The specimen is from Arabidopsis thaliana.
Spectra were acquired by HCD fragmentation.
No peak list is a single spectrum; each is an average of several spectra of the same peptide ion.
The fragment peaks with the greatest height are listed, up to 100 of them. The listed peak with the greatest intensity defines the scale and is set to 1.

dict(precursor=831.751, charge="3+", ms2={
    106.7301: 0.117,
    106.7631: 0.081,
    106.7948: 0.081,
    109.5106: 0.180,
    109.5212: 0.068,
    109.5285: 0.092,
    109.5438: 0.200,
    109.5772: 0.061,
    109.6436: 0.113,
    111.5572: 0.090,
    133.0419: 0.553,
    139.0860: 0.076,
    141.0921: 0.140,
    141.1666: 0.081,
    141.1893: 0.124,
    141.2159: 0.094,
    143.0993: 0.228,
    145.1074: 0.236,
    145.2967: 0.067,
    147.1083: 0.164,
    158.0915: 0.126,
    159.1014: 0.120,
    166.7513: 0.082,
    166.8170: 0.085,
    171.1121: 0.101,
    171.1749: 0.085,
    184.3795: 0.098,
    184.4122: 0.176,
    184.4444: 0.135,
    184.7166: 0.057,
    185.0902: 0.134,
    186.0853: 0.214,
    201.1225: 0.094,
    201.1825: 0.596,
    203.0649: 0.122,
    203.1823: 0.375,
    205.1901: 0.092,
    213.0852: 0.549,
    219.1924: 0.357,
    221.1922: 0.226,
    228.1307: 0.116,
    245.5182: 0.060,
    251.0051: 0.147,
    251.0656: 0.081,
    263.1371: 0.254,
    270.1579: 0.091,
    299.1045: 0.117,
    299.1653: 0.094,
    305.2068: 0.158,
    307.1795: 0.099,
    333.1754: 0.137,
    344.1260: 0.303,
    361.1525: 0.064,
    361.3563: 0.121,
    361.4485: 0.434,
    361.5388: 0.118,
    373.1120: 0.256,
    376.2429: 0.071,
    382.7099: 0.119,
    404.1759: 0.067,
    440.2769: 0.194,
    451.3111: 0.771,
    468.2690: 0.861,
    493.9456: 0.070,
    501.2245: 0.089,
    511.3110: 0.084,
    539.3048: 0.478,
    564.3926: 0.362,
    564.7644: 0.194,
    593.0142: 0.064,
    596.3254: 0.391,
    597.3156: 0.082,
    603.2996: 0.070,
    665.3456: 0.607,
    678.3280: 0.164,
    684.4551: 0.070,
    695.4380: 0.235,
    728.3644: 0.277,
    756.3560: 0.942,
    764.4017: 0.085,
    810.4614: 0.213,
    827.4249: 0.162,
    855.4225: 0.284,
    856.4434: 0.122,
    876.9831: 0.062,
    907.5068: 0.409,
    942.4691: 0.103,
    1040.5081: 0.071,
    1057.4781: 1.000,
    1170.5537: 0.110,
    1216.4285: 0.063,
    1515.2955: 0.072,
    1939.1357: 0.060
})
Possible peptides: {"[iTRAQ8plex]-YAGC[Carbamidomethyl]VSDLNAAC[Carbamidomethyl]PDMLK[iTRAQ8plex]": "99%"}
Mods: an iTRAQ 8-plex tag on the N-terminus, carbamidomethylation on C4, carbamidomethylation on C12 and an iTRAQ 8-plex tag on K17
Molecular formula: C92[13C]14H173N27[15N]2O33S3
Monoisotopic mass: 2492.2323 Da
Share of listed intensity explained: 44%
From protein: Pathogenesis-related protein 5 (At1g75040, P28493)
Residues whose order the peaks leave open: S6-D7, N9-C12
Fragment ions: 1057.4781 b7, 756.3560 b4, 468.2690 b1, 451.3111 y1, 133.0419 imm. C(cam), 539.3048 b2, 907.5068 y5, 596.3254 b3, 564.3926 y2, 344.1260 internal PDM, 855.4225 b5, 728.3644 a4, 373.1120 internal C[Carbamidomethyl]PD, 695.4380 y3, 810.4614 y4, 440.2769 a1, 827.4249 a5, 305.2068 whole tag, 1170.5537 b8, 299.1653 internal LNA, 511.3110 a2